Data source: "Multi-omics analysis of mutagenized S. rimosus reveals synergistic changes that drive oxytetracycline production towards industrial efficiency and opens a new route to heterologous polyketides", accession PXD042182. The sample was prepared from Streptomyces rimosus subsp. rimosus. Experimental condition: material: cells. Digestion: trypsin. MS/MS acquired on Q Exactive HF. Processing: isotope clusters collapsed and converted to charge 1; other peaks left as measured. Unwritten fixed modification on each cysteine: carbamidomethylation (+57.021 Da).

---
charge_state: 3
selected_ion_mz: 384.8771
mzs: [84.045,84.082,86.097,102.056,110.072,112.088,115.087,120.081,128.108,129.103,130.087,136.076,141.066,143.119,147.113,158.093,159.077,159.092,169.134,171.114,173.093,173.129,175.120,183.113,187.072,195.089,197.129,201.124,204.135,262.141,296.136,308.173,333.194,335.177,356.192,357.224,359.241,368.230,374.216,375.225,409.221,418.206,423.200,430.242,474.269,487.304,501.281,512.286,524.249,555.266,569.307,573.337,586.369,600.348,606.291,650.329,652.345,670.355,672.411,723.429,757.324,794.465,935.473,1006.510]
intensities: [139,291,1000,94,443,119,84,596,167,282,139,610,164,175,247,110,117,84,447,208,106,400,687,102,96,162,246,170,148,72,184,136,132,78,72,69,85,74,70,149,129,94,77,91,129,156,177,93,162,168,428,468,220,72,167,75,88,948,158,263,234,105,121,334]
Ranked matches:
#1 ADTAAHVLAQR 0.99
Elemental formula: C48H81N17O16; Calculated mass: 1151.6047 Da; Explained intensity: 27%; Bond coverage: 7 of 10; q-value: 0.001; Measured neutral mass: 1151.609 Da
Annotated peaks:
- y1+, 175.120
- y3+, 374.216
- y4+, 487.304
- y5+, 586.369
- y6+, 723.429
- y7+, 794.465
- b2+, 187.072
- y1-NH3+, 158.093
- a2+, 159.077
- AHV internal, 308.173
- imm Q-NH3, 84.045
- imm L/I, 86.097
- imm H, 110.072
- imm R-NH3, 112.088